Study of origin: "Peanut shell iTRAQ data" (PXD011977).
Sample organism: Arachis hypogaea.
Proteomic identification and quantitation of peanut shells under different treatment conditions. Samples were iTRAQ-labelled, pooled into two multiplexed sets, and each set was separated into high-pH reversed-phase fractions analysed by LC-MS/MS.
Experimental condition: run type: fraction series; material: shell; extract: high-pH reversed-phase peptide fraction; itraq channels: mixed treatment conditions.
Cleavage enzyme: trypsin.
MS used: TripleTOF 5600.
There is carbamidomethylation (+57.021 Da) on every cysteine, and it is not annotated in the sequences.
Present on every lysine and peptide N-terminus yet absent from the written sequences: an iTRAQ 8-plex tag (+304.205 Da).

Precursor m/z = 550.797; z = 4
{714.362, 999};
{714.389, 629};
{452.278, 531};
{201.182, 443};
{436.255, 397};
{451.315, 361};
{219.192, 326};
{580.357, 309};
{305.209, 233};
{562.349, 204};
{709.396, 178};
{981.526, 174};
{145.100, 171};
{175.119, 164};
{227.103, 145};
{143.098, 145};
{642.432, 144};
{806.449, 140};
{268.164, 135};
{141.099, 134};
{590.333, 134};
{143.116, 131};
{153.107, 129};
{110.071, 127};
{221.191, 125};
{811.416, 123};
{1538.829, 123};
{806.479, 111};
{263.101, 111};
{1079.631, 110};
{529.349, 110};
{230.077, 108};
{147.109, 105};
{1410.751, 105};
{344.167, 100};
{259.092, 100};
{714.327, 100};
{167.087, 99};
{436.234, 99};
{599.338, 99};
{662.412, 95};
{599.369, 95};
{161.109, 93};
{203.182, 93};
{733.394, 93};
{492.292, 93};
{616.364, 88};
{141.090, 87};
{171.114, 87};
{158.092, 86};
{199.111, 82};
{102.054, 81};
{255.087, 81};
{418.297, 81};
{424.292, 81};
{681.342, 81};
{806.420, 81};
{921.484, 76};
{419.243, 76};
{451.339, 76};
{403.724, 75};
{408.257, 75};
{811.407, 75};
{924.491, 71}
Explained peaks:
451.315,y1
580.357,y2
709.396,y3
806.449,y4
403.724,y4++
921.484,y5
452.278,b1
599.338,b2
714.362,b3
811.416,b4
924.491,b5
981.526,b6
562.349,y2-H2O
268.164,int. PLG
102.054,immonium E
305.209,intact tag
Candidate: FFDPLGLANDPEEK, 99%
Modifications: only the fixed ones | Elemental formula: C87[13C]14H154N22[15N]2O30 | Monoisotopic mass: 2199.1673 Da | Share of listed intensity explained: 37% | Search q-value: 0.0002 | Source protein: Chlorophyll a-b binding protein, chloroplastic (Ahy_A10g049736, A0A444X279) | Position in protein: 231-244 | Organism: Arachis hypogaea | Neutral mass: 2199.159 Da